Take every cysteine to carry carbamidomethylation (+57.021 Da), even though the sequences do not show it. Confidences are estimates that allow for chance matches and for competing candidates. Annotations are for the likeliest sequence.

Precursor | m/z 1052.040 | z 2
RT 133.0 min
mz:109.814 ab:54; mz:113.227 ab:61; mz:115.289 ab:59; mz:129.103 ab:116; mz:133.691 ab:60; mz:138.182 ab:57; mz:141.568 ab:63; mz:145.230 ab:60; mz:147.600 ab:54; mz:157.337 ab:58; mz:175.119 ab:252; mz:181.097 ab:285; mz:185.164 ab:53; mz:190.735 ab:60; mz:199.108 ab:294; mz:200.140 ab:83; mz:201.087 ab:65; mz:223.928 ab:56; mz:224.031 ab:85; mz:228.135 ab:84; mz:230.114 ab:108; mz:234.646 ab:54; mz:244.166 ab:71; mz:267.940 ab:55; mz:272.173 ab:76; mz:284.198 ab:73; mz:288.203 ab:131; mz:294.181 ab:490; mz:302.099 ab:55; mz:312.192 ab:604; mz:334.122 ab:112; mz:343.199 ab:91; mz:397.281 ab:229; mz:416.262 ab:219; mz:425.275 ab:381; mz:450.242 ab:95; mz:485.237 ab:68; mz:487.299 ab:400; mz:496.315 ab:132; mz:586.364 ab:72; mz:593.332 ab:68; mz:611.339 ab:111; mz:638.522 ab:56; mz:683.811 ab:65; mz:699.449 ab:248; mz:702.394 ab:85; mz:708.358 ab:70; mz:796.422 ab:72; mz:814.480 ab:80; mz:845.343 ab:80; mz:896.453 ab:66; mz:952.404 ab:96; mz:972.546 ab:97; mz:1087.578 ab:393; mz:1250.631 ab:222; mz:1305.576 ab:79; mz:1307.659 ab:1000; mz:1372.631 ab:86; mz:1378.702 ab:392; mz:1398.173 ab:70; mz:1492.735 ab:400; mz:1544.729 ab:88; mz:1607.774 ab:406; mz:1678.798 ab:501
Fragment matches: 175.119: y1 | 181.097: b2-H2O | 199.108: b2 | 284.198: a3 | 288.203: y2 | 294.181: b3-H2O | 312.192: b3 | 397.281: a4 | 416.262: y3 | 425.275: b4 | 487.299: y4 | 496.315: b5 | 586.364: y5 | 593.332: b6-H2O | 611.339: b6 | 699.449: y6 | 708.358: b7-NH3 | 796.422: b8 | 814.480: y7 | 896.453: y17++ | 972.546: y9 | 1087.578: y10 | 1250.631: y11 | 1307.659: y12 | 1378.702: y13 | 1492.735: y14 | 1607.774: y15 | 1678.798: y16
Shortlist:
1. PTIIADNAGYDSADLVAQLR 0.99
Calculated monoisotopic mass: 2102.0644 Da; Intensity explained: 75%; Bonds covered: 17 of 19; Protein match: T-complex protein 1 subunit beta (CCT2, P78371); Measured neutral mass: 2102.065 Da; Order taken from the database: P1-T2, S12-A13

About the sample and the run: Taxon: Homo sapiens. Sample details: strain: K562; material: cytoplasmic fraction; extract: total protein; method: nanoLC-MS/MS Q Exactive Plus, data-dependent. Ions fragmented via HCD.